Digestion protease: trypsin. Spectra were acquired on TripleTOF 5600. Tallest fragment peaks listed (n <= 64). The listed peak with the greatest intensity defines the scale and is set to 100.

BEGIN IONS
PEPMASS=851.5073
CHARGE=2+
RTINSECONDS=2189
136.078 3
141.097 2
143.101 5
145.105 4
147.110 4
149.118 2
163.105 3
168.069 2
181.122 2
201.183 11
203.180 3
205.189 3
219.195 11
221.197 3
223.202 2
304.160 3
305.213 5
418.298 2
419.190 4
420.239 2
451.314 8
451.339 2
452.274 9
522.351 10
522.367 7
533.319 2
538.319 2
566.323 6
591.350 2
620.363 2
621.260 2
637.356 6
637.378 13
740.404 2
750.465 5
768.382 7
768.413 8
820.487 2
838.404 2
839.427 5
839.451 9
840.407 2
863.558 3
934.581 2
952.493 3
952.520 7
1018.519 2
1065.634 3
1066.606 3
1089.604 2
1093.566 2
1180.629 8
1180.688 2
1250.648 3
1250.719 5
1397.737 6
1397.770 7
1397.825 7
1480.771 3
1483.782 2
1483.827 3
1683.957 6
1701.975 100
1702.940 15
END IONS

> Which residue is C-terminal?
K (lysine).

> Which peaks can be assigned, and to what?
451.314 = y1 | 522.351 = y2 | 637.378 = y3 | 750.465 = y4 | 863.558 = y5 | 934.581 = y6 | 1065.634 = y7 | 533.319 = y7++ | 1250.719 = y9 | 452.274 = b1 | 566.323 = b2 | 637.356 = b3 | 768.413 = b4 | 839.427 = b5 | 952.520 = b6 | 1180.629 = b8 | 620.363 = y3-NH3 | 538.319 = a2 | 740.404 = a4 | 1701.975 = prec | 305.213 = intact tag

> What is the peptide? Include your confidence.
#1 (itraq8)-FNAMALLDAK(itraq8) (confident)

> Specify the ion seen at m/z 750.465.
The ion observed at m/z 750.465 is y4. It represents the last 4 residues (LDAK), charge 1+.

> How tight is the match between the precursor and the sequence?
Compared with the calculated m/z (851.4945), the error amounts to +15.0 ppm.

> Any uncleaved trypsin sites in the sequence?
Zero.

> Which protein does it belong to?
Ribonuclease (Ahy_A08g041069, A0A445C1J4), residues 174 to 183 (other genes whose proteins hold it: 1).